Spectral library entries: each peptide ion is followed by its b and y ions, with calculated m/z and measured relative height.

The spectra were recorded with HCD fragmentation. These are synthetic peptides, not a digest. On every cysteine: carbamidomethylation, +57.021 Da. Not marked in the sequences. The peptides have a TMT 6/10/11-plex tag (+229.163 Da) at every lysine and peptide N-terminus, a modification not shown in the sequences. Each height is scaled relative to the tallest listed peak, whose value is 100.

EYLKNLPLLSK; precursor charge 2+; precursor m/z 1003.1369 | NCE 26
359.213 15 b1
376.276 27 y1
463.308 44 y2
522.276 12 b2
576.392 19 y3
610.376 5 b6^2+
635.360 13 b3
685.960 12 y8^2+
715.445 8 b8^2+
742.502 13 y9^2+
771.987 17 b9^2+
786.529 100 y5
815.503 9 b10^2+
824.034 67 y10^2+
899.613 18 y6
992.618 24 b4
1013.656 23 y7
1106.661 20 b5
1219.745 81 b6
1370.914 13 y8
1429.882 14 b8
1483.998 6 y9
1542.966 26 b9
1629.998 13 b10
1647.061 6 y10

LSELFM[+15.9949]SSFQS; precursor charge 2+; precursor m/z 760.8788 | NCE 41
106.050 4 y1
234.108 4 y2
343.254 13 b1
430.286 9 b2
559.329 71 b3
672.413 100 b4
819.481 64 b5
966.517 5 b6
1053.549 2 b7

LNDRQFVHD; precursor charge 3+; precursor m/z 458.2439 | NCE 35
134.045 4 y1
271.104 37 y2
343.254 7 b1
364.716 23 b4^2+
370.172 2 y3
401.204 3 y6^2+
428.746 42 b5^2+
457.297 6 b2
502.280 100 b6^2+
517.241 1 y4
551.814 64 b7^2+
572.324 20 b3
620.343 2 b8^2+
728.425 3 b4
856.484 1 b5
1003.552 8 b6